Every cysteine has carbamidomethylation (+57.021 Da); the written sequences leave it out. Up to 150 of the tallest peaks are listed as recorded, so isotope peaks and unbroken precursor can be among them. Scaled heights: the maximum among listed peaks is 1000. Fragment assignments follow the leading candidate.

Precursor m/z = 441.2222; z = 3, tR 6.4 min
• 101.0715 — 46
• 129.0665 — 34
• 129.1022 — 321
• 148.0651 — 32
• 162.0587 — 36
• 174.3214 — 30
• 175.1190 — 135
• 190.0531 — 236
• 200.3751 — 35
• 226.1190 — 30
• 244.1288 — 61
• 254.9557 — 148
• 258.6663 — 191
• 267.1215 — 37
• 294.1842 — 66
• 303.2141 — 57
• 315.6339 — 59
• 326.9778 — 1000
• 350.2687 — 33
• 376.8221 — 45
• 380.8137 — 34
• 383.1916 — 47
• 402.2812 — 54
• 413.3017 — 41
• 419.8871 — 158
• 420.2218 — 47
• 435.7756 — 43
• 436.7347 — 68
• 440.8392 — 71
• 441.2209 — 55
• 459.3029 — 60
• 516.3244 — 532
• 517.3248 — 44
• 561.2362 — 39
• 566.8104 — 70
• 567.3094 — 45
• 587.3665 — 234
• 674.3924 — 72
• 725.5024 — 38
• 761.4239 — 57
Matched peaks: 175.1190 y1 +R, 303.2141 y2 +K, 402.2812 y3 +V, 459.3029 y4 +G, 516.3244 y5 +G, 258.6663 y5++, 587.3665 y6 +A, 294.1842 y6++, 674.3924 y7 +S, 761.4239 y8 +S, 566.8104 y11++ +DKQ, 190.0531 b1 +[Acetyl]-M[Oxidation], 561.2362 b4 +DKQ, 436.7347 y9-NH3++, 315.6339 b5-H2O++, 162.0587 a1, 419.8871 prec-CH4SO+++, 441.2209 prec+++, 129.0665 AG internal, 244.1288 DK internal, 101.0715 immonium Q, 420.2218 prec-CH4SO+++ iso1, 517.3248 y5 iso1, 567.3094 y11++ iso1
Candidate: [Acetyl]-M[Oxidation]DKQSSAGGVKR (secure)
Chemical formula: C52H92N18O20S
Monoisotopic mass: 1320.6456 Da
Intensity explained: 55%
Neutral mass: 1320.645 Da
Stretches of unproven order: D2-Q4

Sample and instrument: Organism(s): Homo sapiens. Conditions of this sample: material: ejaculated spermatozoa. For digestion, trypsin was used. Tandem mass spectra were obtained by HCD.